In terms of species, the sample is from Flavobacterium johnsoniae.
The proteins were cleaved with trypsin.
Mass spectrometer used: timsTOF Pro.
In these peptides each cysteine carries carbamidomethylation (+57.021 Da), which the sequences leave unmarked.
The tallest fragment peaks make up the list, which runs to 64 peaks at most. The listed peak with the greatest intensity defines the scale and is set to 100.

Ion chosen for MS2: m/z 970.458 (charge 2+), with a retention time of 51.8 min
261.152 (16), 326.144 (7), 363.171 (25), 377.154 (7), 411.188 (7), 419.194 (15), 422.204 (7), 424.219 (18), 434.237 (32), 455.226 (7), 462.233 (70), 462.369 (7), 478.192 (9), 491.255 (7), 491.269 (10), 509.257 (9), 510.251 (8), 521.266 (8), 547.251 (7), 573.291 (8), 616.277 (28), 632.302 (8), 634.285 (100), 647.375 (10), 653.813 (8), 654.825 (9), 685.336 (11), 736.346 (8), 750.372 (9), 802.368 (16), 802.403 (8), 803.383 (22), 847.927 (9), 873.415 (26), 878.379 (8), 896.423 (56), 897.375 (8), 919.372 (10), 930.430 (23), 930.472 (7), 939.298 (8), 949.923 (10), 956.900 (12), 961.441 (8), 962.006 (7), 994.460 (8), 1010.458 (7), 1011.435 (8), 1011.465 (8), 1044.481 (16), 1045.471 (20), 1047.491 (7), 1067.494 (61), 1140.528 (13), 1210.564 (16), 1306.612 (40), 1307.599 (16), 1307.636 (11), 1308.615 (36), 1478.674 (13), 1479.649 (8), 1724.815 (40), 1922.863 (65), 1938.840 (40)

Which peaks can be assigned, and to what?
y(3) 261.152, y(4) 424.219, y(6) 685.336, y(8) 896.423, y(9) 1010.458, y(10) 1067.494, y(13) 1306.612, y(13)²⁺ 653.813, y(15) 1478.674, y(17) 1724.815, b(3) 363.171, b(4) 462.233, b(6) 634.285, b(8) 802.368, b(9) 873.415, b(10) 930.430, b(11) 1044.481, b(6)-H2O 616.277, a(4) 434.237, p-H2O²⁺ 961.441, int. NPN 326.144, int. FVGD 419.194, y(9) M+1 1011.465

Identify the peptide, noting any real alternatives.
SQFVGDPAAGNPNNFYGGK
Conf.: 90%
Also possible: nothing close

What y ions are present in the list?
y3, y4, y6, y8, y9, y10, y13, y15 and y17.